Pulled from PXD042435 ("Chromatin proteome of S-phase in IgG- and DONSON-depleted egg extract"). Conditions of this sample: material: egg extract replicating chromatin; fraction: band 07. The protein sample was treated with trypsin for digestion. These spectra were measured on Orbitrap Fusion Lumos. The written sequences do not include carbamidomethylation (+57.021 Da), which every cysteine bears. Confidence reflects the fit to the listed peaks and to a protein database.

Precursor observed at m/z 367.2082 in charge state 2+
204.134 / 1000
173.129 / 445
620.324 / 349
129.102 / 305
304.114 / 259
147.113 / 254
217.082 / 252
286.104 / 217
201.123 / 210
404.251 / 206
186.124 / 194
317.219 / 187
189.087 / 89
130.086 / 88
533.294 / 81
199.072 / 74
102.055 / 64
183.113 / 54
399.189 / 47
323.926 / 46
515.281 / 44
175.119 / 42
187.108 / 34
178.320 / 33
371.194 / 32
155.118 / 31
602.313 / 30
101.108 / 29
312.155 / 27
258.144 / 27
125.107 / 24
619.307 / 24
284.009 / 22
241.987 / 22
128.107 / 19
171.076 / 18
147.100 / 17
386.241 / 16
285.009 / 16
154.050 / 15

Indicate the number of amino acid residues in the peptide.
The peptide has 7 residues.

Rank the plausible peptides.
ISESLGK 99%

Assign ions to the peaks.
y2+ (204.13) | a2+ (173.13) | y6+ (620.32) | y1-H2O+ (129.10) | SES internal (304.11) | y1+ (147.11) | SE internal (217.08) | SES-H2O internal (286.10) | b2+ (201.12) | y4+ (404.25) | y2-H2O+ (186.12) | y3+ (317.22) | SE-CO internal (189.09) | y1-NH3+ (130.09) | y5+ (533.29) | SE-H2O internal (199.07) | imm. E (102.06) | b2-H2O+ (183.11) | b4-H2O+ (399.19) | y5-H2O+ (515.28) | y2-NH3+ (187.11) | y6-H2O+ (602.31) | imm. K (101.11) | b3-H2O+ (312.16) | y5-H2O++ (258.14) | y4-H2O+ (386.24)